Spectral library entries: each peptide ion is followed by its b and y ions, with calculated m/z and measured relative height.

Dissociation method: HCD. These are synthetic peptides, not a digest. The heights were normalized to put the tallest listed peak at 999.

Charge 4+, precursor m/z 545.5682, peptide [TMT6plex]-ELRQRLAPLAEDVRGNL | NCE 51
132.1019	103 y1+
246.1448	29 y2+
303.1663	29 y3+
304.8574	852 b5+++
314.7026	338 b3++
342.5521	176 b6+++
359.2128	896 b1+
366.2311	147 b7+++
378.7319	132 b4++
398.5821	455 b8+++
436.2767	353 b9+++
456.7825	411 b5++
459.2674	132 y4+
459.9558	59 b10+++
472.2969	206 b2+
502.9700	73 b11+++
513.3245	235 b6++
548.8431	88 b7++
558.3358	999 y5+
597.3694	118 b8++
628.3979	73 b3+
653.9115	103 b9++
673.3628	191 y6+
689.4301	29 b10++
712.4044	29 y13++
753.9514	44 b11++
756.4565	73 b4+
802.4053	103 y7+
811.4648	73 b12++
873.4424	176 y8+
986.5266	44 y9+

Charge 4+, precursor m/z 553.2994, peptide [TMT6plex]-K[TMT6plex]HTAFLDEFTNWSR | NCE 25
175.1190	30 y1+
262.1510	90 y2+
281.6403	20 y4++
299.5288	10 b4+++
332.1641	70 y5++
348.5516	60 b5+++
362.7471	10 b2++
386.2463	20 b6+++
405.6983	60 y6++
413.2710	10 b3++
424.5886	290 b7+++
448.2303	190 y3+
448.7896	140 b4++
467.6028	240 b8+++
516.6256	30 b9+++
522.3237	310 b5++
550.3082	80 b10+++
562.2732	350 y4+
578.8658	200 b6++
636.3793	500 b7++
663.3209	490 y5+
700.9006	999 b8++
774.4348	260 b9++
810.3893	180 y6+
824.9586	40 b10++
881.9800	40 b11++
939.4319	60 y7+
1054.4589	70 y8+

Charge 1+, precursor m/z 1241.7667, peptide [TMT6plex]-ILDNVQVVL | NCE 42
343.2543	659 b1+
456.3383	230 b2+
571.3653	999 b3+
685.4082	579 b4+
784.4766	150 b5+
912.5352	100 b6+

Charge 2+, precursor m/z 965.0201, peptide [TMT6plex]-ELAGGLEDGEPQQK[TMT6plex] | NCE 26
359.2128	280 b1+
376.2757	250 y1+
472.2969	290 b2+
504.3343	140 y2+
543.3340	370 b3+
600.3555	130 b4+
632.3929	20 y3+
657.3769	110 b5+
729.4457	989 y4+
770.4610	180 b6+
785.9174	30 y13++
858.4882	40 y5+
899.5035	190 b7+
915.5097	999 y6+
1014.5305	929 b8+
1030.5366	180 y7+
1071.5520	40 b9+
1159.5792	110 y8+
1200.5946	529 b10+
1297.6473	10 b11+
1329.6848	60 y10+
1386.7063	190 y11+
1425.7059	50 b12+
1457.7434	130 y12+
1553.7645	60 b13+
1570.8274	80 y13+

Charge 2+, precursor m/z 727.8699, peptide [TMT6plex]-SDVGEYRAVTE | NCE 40
148.0604	120 y1+
249.1081	290 y2+
317.2022	150 b1+
348.1765	20 y3+
432.2292	999 b2+
518.7667	360 b7++
531.2976	310 b3+
554.2852	120 b8++
575.3148	60 y5+
588.3190	300 b4+
603.8195	70 b9++
654.3433	90 b10++
717.3616	989 b5+
738.3781	559 y6+
867.4207	20 y7+
880.4250	160 b6+
924.4421	160 y8+
1023.5106	480 y9+
1138.5375	60 y10+

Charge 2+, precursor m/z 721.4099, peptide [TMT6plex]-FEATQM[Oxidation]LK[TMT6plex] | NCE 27
376.2757	999 y1+
377.2386	809 b1+
489.3598	370 y2+
506.2812	959 b2+
577.3184	490 b3+
636.3952	200 y3+
678.3660	350 b4+
764.4538	190 y4+
806.4246	280 b5+
865.5015	180 y5+
936.5386	300 y6+
953.4600	160 b6+
1065.5812	210 y7+
1066.5441	220 b7+

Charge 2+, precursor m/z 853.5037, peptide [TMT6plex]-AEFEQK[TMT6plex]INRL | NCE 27
301.2073	200 b1+
402.2459	130 y3+
430.2499	330 b2+
500.8269	130 y6++
515.3300	80 y4+
577.3184	70 b3+
638.8824	350 y8++
703.4037	90 y9++
706.3609	260 b4+
787.9564	999 b9++
1000.6465	280 y6+
1276.7574	190 y8+
1304.7615	90 b7+
1405.8000	100 y9+